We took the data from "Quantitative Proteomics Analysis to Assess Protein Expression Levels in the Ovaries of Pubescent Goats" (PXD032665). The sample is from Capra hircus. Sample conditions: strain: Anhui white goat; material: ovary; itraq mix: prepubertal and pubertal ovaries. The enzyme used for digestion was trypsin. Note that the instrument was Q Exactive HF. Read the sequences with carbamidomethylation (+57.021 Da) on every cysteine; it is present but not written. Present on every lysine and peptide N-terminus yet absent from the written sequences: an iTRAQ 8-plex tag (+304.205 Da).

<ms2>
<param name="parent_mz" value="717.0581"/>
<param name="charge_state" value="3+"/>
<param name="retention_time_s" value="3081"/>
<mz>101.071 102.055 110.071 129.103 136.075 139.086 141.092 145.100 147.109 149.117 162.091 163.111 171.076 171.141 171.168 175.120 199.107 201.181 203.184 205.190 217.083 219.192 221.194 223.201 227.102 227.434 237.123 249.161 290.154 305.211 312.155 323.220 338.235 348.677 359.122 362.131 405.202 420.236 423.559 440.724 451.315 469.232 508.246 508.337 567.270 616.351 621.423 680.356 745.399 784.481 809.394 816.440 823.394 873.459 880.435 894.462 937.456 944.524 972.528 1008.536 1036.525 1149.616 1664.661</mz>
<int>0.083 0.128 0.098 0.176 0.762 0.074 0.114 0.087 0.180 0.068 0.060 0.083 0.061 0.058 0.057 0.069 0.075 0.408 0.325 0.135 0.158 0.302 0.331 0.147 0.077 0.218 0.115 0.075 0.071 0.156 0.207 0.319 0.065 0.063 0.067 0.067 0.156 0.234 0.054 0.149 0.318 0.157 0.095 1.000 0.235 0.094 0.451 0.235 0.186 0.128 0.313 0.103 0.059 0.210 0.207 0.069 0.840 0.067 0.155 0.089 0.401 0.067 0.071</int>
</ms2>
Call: DM(+15.99)LEAGVLDTYLGK (99%)
Formula: C81[13C]14H157N21[15N]2O30S | Calculated mass: 2148.1598 Da | Precursor mass error: -3.4 ppm | Matched intensity: 54% | Bond coverage: 12 of 13 | Protein: T-complex protein 1 subunit theta (CCT8, A0A452F2N4) | Location: 491-504 | Precursor neutral mass: 2148.152 Da | Order not shown by the fragments: D9-T10
Fragment annotation:
508.337	y2+
937.456	b6+
136.075	Y immonium
621.423	y3+
1036.525	b7+
451.315	y1+
809.394	b4+
567.270	b2+
680.356	b3+
420.236	b1+
873.459	b6-CH4SO+
880.435	b5+
745.399	b4-CH4SO+
217.083	internal-DT
305.211	tag ion
972.528	b7-CH4SO+
784.481	y4+
102.055	E immonium
816.440	b5-CH4SO+
1149.616	b8+